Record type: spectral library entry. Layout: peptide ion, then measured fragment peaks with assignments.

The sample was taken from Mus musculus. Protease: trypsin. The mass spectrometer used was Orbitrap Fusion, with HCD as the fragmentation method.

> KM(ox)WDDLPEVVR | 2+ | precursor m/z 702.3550
m/z 129.102 I 570
m/z 130.065 I 45
m/z 136.075 I 58
m/z 147.113 I 57
m/z 159.091 I 79 = imm. W
m/z 167.118 I 87
m/z 173.433 I 56
m/z 175.119 I 376 = y1
m/z 177.102 I 122
m/z 180.102 I 62
m/z 184.107 I 61
m/z 194.128 I 44
m/z 195.113 I 149
m/z 199.107 I 132 = internal PE-28
m/z 212.140 I 408 = b2-64
m/z 227.103 I 304 = internal PE
m/z 228.103 I 47
m/z 242.127 I 40
m/z 251.150 I 43
m/z 257.162 I 66 = y2-17
m/z 259.112 I 82 = b2-17
m/z 274.188 I 77 = y2
m/z 276.139 I 150 = b2
m/z 303.214 I 49
m/z 306.128 I 86 = internal M(ox)W-28
m/z 326.172 I 175 = internal DLP
m/z 334.125 I 63 = internal M(ox)W
m/z 373.259 I 156 = y3
m/z 381.193 I 40
m/z 398.220 I 72 = b3-64
m/z 417.142 I 49 = internal WDD
m/z 425.235 I 52
m/z 500.178 I 49
m/z 513.246 I 89 = b4-64
m/z 530.240 I 45
m/z 582.324 I 124 = y5-17
m/z 599.353 I 746 = y5
m/z 606.310 I 90
m/z 628.280 I 60
m/z 632.329 I 42
m/z 653.361 I 54
m/z 661.345 I 40
m/z 661.833 I 67
m/z 670.356 I 374 = p-64(2+)
m/z 712.437 I 941 = y6
m/z 741.369 I 52
m/z 827.464 I 502 = y7
m/z 829.457 I 42
m/z 834.417 I 97
m/z 835.417 I 112
m/z 836.410 I 73
m/z 942.492 I 500 = y8
m/z 944.466 I 51
m/z 947.496 I 42
m/z 948.492 I 99
m/z 1075.578 I 43
m/z 1076.541 I 88
m/z 1111.551 I 53 = y9-17
m/z 1128.573 I 999 = y9
m/z 1130.561 I 127
m/z 1138.567 I 70
m/z 1211.606 I 576 = y10-64
m/z 1275.608 I 117 = y10
m/z 1276.586 I 62
Match confidence: firm

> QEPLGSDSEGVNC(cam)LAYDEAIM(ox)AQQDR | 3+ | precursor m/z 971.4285
m/z 173.434 I 331
m/z 173.472 I 130
m/z 175.119 I 630 = y1
m/z 183.149 I 171
m/z 230.114 I 241 = a2
m/z 240.097 I 155 = b2-18
m/z 245.077 I 237 = internal DE
m/z 246.127 I 132
m/z 258.110 I 360 = b2
m/z 275.080 I 306 = internal NC(cam)
m/z 279.099 I 280 = internal YD
m/z 290.148 I 289 = y2
m/z 316.118 I 197
m/z 338.132 I 188 = b3-17
m/z 345.160 I 140 = internal C(cam)LA
m/z 388.166 I 142 = internal NC(cam)L
m/z 418.207 I 435 = y3
m/z 450.233 I 183 = b4-18
m/z 451.219 I 170 = b4-17
m/z 452.208 I 133
m/z 468.253 I 146 = b4
m/z 470.223 I 417 = internal PLGSD
m/z 546.261 I 538 = y4
m/z 558.738 I 232
m/z 617.302 I 999 = y5
m/z 641.783 I 202
m/z 673.317 I 138
m/z 678.281 I 141
m/z 686.300 I 215
m/z 687.293 I 220
m/z 700.339 I 763 = y6-64
m/z 743.324 I 177
m/z 764.337 I 915 = y6
m/z 796.372 I 153
m/z 813.421 I 590 = y7-64
m/z 814.403 I 366
m/z 842.394 I 276
m/z 877.416 I 497 = y7
m/z 884.456 I 517 = y8-64
m/z 925.388 I 141 = b9-18
m/z 943.385 I 136 = b9
m/z 948.459 I 414 = y8
m/z 956.422 I 129
m/z 982.409 I 189 = b10-18
m/z 1000.422 I 253 = b10
m/z 1013.500 I 402 = y9-64
m/z 1025.463 I 142
m/z 1059.512 I 131
m/z 1077.505 I 305 = y9
m/z 1078.479 I 158
m/z 1081.482 I 237 = b11-18
m/z 1099.487 I 388 = b11
m/z 1116.468 I 194
m/z 1128.524 I 772 = y10-64
m/z 1192.528 I 462 = y10
m/z 1282.561 I 209
m/z 1291.590 I 718 = y11-64
m/z 1293.582 I 143
m/z 1355.588 I 558 = y11
m/z 1362.630 I 525 = y12-64
m/z 1373.577 I 177 = b13
m/z 1374.558 I 190
m/z 1426.612 I 344 = y12
m/z 1539.758 I 146
Match confidence: firm